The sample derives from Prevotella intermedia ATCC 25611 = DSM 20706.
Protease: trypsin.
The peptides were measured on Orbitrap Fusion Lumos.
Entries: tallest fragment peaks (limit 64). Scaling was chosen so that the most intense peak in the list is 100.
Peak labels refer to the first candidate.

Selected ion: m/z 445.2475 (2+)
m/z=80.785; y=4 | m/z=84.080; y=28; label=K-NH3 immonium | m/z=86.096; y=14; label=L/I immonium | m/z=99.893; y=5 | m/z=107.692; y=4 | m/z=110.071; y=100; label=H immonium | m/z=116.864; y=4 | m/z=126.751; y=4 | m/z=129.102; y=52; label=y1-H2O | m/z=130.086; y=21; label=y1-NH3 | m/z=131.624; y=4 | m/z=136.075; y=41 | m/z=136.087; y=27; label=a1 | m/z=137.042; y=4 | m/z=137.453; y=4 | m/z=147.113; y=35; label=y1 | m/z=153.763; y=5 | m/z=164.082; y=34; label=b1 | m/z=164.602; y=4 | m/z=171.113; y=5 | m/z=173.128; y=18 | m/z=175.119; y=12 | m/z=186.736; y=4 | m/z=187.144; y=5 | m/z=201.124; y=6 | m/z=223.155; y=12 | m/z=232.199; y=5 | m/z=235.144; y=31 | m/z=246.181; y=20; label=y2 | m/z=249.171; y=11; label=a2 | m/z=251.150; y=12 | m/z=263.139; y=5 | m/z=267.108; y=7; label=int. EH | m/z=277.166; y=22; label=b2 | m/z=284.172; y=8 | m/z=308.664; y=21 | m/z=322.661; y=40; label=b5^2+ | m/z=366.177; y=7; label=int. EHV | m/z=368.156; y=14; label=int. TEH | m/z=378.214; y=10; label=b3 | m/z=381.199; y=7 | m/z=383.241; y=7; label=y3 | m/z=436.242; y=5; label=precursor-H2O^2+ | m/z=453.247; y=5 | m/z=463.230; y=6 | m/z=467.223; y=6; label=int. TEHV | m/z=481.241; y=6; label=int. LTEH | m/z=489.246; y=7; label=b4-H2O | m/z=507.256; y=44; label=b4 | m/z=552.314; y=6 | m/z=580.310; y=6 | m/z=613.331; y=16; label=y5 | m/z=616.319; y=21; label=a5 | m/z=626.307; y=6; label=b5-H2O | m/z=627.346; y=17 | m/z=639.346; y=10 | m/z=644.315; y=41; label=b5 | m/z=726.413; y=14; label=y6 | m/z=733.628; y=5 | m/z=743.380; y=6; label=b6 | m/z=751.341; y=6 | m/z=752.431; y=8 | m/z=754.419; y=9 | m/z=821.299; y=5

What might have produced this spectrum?
1) [+26.0157]-HLTEHVK - good

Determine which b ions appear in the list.
b1, b2, b3, b4, b5 and b6.